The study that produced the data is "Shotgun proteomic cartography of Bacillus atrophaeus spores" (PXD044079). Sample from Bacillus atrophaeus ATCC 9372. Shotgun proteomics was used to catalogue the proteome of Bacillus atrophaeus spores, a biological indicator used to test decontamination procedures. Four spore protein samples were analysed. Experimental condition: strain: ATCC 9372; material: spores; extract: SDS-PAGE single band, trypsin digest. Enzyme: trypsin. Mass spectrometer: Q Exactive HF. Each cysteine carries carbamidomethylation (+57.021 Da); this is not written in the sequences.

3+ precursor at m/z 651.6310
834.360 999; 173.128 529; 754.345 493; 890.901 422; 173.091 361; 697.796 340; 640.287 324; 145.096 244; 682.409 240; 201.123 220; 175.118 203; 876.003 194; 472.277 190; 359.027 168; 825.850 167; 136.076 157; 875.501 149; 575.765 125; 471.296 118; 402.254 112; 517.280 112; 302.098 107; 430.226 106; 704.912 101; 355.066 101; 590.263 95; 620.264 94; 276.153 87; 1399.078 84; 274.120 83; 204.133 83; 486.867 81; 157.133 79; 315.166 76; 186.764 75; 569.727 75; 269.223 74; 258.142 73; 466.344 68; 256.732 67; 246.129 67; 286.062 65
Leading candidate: TAICLDESICSADDARR, probability 99%
PTMs: only the fixed ones
Calculated monoisotopic mass: 1951.8728 Da
Error: -0.8 ppm
Bonds covered: 9 of 16
Species: Bacillus atrophaeus
Precursor neutral mass: 1951.871 Da
Stretches of unproven order: T1-A2, S8-D13, A15-R16
Peak labels: 175.118 y1+, 402.254 y3+, 517.280 y4+, 575.765 y10++, 640.287 y11++, 697.796 y12++, 754.345 y13++, 834.360 y14++, 890.901 y15++, 173.091 b2+, 825.850 y14-NH3++, 145.096 a2+, 173.128 SI-CO internal, 201.123 SI internal, 246.129 IC-CO internal, 274.120 IC internal, 302.098 ADD internal